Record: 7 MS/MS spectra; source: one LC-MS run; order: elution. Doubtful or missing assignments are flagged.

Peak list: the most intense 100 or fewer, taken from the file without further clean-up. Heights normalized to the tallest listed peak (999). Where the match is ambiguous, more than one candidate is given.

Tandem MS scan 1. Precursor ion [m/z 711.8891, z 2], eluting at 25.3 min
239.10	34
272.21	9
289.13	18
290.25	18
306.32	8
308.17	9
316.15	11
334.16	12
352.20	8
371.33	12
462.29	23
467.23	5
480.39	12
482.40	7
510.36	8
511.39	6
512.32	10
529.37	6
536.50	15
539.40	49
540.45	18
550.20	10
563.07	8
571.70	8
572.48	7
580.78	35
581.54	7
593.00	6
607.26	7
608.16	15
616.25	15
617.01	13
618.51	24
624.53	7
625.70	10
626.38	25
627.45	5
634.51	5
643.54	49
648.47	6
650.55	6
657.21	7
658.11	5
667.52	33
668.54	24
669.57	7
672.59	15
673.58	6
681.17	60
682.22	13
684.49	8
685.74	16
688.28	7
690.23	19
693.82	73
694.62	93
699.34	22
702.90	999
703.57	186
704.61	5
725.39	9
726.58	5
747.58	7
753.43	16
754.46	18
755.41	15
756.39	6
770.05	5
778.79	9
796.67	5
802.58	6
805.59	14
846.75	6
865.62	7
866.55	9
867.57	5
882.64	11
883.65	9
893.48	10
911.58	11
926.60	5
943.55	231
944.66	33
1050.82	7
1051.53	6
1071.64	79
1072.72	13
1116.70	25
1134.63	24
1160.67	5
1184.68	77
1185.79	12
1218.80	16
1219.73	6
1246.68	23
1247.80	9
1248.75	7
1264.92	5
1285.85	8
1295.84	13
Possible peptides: {"HTIKPVESIENR": "secure, 99%"}
Mass error: +0.7 ppm | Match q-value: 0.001
Ions assigned: {"239.10": "b2", "462.29": "b4-18", "618.51": "y5", "643.54": "y11^2+", "702.90": "precursor-18^2+", "943.55": "y8", "944.66": "y8 iso1", "1071.64": "y9", "1072.72": "y9 iso1", "1116.70": "b10-18", "1134.63": "b10", "1184.68": "y10", "1185.79": "y10 iso1"}

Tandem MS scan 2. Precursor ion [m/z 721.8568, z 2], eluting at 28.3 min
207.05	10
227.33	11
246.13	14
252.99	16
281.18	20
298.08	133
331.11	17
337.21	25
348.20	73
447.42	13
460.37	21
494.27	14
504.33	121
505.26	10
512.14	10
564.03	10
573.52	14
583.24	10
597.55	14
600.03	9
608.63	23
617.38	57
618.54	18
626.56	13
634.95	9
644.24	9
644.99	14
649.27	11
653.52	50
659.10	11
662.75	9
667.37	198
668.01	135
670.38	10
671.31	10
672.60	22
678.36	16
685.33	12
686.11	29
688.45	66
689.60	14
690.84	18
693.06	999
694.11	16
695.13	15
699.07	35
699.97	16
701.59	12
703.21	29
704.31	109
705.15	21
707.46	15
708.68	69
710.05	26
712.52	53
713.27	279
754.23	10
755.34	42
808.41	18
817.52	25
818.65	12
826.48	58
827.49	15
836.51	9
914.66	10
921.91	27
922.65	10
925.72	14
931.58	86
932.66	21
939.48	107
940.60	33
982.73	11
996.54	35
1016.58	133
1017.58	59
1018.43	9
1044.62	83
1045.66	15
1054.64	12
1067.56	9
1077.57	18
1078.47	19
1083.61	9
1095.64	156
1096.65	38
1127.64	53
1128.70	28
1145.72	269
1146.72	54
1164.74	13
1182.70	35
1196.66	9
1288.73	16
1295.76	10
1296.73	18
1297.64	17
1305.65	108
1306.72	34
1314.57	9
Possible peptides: {"HC(+57.02)TINEAIGVSNK": "secure, 99%"}
Mass error: +0.5 ppm | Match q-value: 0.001
Ions assigned: {"298.08": "b2", "348.20": "y3", "504.33": "y5", "505.26": "y5 iso1", "617.38": "y6", "618.54": "y6 iso1", "653.52": "y12^2+", "688.45": "y7", "689.60": "y7 iso1", "755.34": "b6", "817.52": "y8", "818.65": "y8 iso1", "826.48": "b7", "827.49": "b7 iso1", "931.58": "y9", "932.66": "y9 iso1", "939.48": "b8", "940.60": "b8 iso1", "996.54": "b9", "1044.62": "y10", "1045.66": "y10 iso1", "1095.64": "b10", "1096.65": "b10 iso1", "1127.64": "y11-18", "1145.72": "y11", "1146.72": "y11 iso1", "1182.70": "b11", "1305.65": "y12", "1306.72": "y12 iso1"}

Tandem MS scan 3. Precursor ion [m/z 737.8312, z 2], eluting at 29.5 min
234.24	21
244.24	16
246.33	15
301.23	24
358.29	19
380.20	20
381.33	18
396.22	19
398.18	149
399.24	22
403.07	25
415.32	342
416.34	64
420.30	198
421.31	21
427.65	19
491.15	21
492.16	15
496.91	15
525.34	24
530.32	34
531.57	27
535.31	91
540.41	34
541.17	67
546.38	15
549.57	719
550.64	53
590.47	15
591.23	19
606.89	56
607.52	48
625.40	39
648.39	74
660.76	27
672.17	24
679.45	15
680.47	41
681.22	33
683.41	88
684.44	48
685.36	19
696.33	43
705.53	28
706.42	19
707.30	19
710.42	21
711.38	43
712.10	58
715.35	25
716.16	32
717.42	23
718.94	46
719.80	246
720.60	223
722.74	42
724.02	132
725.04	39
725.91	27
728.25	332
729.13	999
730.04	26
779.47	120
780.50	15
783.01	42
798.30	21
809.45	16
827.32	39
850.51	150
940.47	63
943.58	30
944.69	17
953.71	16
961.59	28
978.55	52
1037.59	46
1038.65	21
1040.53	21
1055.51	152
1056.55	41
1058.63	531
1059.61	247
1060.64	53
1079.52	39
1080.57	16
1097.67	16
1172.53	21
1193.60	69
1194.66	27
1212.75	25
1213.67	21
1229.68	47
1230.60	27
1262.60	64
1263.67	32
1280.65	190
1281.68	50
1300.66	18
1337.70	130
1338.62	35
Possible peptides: {"HGSNTQAMIDNMR": "secure, 99%"}
Mass error: +1.7 ppm | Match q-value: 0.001
Ions assigned: {"420.30": "y3", "421.31": "y3 iso1", "535.31": "y4", "540.41": "y9^2+", "625.40": "b6", "648.39": "y5", "696.33": "b7", "729.13": "precursor-18^2+", "779.47": "y6", "780.50": "y6 iso1", "809.45": "b8-18", "827.32": "b8", "850.51": "y7", "940.47": "b9", "961.59": "y8-17", "978.55": "y8", "1037.59": "b10-18", "1055.51": "b10", "1056.55": "b10 iso1", "1079.52": "y9", "1080.57": "y9 iso1", "1193.60": "y10", "1194.66": "y10 iso1", "1262.60": "y11-18", "1280.65": "y11", "1281.68": "y11 iso1", "1300.66": "b12", "1337.70": "y12", "1338.62": "y12 iso1"}

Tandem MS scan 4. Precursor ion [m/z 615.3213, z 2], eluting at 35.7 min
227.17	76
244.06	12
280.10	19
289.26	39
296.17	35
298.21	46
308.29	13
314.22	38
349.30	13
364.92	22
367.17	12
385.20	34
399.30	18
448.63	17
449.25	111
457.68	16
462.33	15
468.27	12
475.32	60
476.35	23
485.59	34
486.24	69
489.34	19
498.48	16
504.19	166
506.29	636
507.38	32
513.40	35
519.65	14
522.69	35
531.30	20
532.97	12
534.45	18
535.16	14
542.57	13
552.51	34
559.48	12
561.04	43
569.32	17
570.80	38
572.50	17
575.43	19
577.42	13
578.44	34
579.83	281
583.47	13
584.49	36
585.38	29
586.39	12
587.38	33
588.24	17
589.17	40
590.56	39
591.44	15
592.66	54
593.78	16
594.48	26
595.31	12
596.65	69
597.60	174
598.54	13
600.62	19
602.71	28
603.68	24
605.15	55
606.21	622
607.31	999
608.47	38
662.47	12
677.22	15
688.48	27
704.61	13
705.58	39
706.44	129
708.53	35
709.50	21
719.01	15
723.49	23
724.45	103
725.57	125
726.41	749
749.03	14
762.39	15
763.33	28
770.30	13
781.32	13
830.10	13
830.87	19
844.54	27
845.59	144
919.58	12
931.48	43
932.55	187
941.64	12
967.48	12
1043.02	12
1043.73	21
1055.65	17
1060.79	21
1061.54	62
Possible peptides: no confident match

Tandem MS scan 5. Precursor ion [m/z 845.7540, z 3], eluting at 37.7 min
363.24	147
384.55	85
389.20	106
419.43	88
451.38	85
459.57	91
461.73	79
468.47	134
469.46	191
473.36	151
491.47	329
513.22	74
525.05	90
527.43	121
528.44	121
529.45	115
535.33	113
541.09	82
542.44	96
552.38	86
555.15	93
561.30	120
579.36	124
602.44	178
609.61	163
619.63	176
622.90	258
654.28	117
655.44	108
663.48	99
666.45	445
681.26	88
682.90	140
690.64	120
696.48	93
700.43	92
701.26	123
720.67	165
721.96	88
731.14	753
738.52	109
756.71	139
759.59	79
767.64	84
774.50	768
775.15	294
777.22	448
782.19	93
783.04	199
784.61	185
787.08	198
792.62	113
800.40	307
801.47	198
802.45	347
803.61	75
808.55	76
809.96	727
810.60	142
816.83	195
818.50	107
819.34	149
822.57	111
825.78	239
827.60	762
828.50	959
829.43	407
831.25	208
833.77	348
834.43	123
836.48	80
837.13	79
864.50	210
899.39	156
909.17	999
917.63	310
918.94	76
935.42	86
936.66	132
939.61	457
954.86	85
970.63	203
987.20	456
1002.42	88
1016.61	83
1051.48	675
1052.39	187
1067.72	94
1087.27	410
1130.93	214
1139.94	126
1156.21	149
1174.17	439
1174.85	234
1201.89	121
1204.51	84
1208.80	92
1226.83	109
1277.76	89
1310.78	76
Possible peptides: {"TSSSAEGVVVASESPVIAPHGSSHSR": "secure, 99%"}
Mass error: +1.6 ppm | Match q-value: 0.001
Ions assigned: {"363.24": "b4", "666.45": "y13^2+", "731.14": "y14^2+", "774.50": "y15^2+", "809.96": "y16^2+", "818.50": "b9", "827.60": "b18-18^2+", "836.48": "b18^2+", "864.50": "y8", "909.17": "y18^2+", "917.63": "b10", "935.42": "y9", "987.20": "y20^2+", "1051.48": "y21^2+", "1087.27": "y22^2+", "1174.17": "y24^2+", "1204.51": "b13"}

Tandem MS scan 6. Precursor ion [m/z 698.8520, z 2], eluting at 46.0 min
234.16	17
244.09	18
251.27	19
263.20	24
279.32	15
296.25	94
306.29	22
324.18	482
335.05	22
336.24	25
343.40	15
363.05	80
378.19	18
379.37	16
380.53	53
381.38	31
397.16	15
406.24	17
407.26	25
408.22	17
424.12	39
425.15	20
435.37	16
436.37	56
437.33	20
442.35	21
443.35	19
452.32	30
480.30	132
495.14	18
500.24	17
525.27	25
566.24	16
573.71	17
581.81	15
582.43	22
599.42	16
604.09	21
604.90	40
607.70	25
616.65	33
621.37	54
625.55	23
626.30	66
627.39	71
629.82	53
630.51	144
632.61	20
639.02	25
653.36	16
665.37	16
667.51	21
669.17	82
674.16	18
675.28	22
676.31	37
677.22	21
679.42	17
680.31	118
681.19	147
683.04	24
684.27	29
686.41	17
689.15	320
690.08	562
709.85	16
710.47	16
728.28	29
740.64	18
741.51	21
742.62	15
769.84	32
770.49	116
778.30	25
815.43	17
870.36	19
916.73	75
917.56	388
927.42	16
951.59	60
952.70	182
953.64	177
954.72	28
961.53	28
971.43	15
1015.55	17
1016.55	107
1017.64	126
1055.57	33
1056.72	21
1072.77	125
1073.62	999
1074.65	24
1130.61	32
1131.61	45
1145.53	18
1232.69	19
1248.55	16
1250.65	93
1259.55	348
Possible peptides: no reliable match

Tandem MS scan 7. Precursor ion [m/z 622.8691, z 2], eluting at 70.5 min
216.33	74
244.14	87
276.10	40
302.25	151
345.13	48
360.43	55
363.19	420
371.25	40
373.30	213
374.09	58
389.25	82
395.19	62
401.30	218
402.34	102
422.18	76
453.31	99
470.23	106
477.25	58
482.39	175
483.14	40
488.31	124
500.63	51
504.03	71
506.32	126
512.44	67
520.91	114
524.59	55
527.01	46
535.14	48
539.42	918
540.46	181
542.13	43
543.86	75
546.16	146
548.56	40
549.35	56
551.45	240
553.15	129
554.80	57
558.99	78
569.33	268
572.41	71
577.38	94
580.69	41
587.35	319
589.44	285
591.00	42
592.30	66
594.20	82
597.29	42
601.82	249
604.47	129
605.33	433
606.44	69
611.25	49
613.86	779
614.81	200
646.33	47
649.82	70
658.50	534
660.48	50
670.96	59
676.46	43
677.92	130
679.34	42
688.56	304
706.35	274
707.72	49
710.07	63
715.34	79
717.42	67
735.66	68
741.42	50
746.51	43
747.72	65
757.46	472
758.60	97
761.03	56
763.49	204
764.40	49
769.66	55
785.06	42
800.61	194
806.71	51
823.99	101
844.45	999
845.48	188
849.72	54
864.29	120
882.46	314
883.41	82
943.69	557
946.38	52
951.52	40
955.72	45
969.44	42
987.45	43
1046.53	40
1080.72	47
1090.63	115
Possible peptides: unknown

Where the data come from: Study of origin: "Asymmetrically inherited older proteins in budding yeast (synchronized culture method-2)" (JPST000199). Sample: Saccharomyces cerevisiae. The study seeks yeast proteins whose older copies are preferentially retained by mother cells at division, which may contribute to replicative aging. Virgin G1 cells were grown through one synchronized cycle while newly synthesized proteins were labelled with stable-isotope amino acids; mother and daughter cells were then separated and their proteomes analysed in three datasets, each fractionated. Recorded for this sample: run type: fraction series; material: daughter cells; time: one synchronized cell cycle from virgin G1 cells; fraction: 12. The protease here was trypsin. Spectra were acquired on LTQ Orbitrap. Fragment tolerance: 0.5 m/z.